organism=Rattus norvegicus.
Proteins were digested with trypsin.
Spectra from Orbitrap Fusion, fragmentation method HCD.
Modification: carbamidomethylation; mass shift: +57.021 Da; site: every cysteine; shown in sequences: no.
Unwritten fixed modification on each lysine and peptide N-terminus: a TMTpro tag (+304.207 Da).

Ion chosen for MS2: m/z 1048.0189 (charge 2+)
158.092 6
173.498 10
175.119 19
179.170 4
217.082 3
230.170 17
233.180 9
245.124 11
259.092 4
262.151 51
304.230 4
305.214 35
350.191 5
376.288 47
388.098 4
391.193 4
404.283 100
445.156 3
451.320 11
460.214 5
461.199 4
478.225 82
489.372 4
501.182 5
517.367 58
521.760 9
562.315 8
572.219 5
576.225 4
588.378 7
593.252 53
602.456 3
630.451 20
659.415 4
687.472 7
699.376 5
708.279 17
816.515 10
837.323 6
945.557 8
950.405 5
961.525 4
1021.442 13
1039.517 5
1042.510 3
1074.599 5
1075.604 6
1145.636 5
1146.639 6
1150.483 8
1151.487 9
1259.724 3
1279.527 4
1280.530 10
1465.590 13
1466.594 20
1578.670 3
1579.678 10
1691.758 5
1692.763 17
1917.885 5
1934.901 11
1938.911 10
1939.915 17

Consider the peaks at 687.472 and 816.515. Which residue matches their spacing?
Between the peaks lies a gap of 129.043, matching glutamate (E), for which the residue mass is 129.043.

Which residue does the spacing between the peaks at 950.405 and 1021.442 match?
Delta = 71.037; match: alanine (A) (residue mass 71.037).

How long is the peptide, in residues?
Its length is 16 residues.

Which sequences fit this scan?
1. VLLGEEEALEDDSESR - 99%

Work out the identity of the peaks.
y1-NH3 at 158.092, y1 at 175.119, internal-SE at 217.082, y2-NH3 at 245.124, internal-EE at 259.092, y2 at 262.151, tag ion at 305.214, a1 at 376.288, y3 at 391.193, b1 at 404.283, internal-GEEE at 445.156, y4-H2O at 460.214, y4-NH3 at 461.199, y4 at 478.225, a2 at 489.372, b2 at 517.367, y5-NH3 at 576.225, y5 at 593.252, a3 at 602.456, b3 at 630.451, b4 at 687.472, y6 at 708.279, b5 at 816.515, y7 at 837.323, b6 at 945.557, y8 at 950.405, y9 at 1021.442, precursor-NH3 2+ at 1039.517, b7 at 1074.599, b7 isotope at 1075.604, b8 at 1145.636, b8 isotope at 1146.639, y10 at 1150.483, y10 isotope at 1151.487, y11 at 1279.527, y13 at 1465.590, y13 isotope at 1466.594, y14 at 1578.670, y15 at 1691.758